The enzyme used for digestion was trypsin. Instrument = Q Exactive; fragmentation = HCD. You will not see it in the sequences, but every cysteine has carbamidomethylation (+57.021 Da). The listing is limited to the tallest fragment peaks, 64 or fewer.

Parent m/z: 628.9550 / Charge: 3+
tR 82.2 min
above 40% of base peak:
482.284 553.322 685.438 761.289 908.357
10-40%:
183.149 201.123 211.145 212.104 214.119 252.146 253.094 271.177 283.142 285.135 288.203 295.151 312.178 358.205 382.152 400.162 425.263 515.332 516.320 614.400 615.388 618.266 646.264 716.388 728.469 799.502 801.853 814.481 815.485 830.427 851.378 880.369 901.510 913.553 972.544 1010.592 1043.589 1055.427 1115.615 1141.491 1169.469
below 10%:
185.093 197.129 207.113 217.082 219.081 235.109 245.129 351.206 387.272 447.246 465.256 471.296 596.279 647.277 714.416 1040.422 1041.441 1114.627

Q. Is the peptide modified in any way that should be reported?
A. Yes. On the peptide: cyclisation to pyroglutamate on the N-terminus.

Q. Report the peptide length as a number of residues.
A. Length: 15 residues.

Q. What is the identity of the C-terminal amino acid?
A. Arginine, R.

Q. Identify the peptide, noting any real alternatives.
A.
* [Gln->pyro-Glu]-QSYFHDFFNYAGIHR, probability 0.99

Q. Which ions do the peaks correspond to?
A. 482.284 is y4, 761.289 is b6, 908.357 is b7, 553.322 is y5, 1169.469 is b9, 716.388 is y6, 646.264 is b5, 880.369 is a7, 618.266 is a5, 1055.427 is b8, 312.178 is y2, 400.162 is internal FHD, 295.151 is y2-NH3, 830.427 is y7, 425.263 is y3, 465.256 is y4-NH3
Probable second peptide in the scan: DMPNALVEVLR (2+), giving 288.203 is y2, 387.272 is y3, 728.469 is y6, 799.502 is y7, 913.553 is y8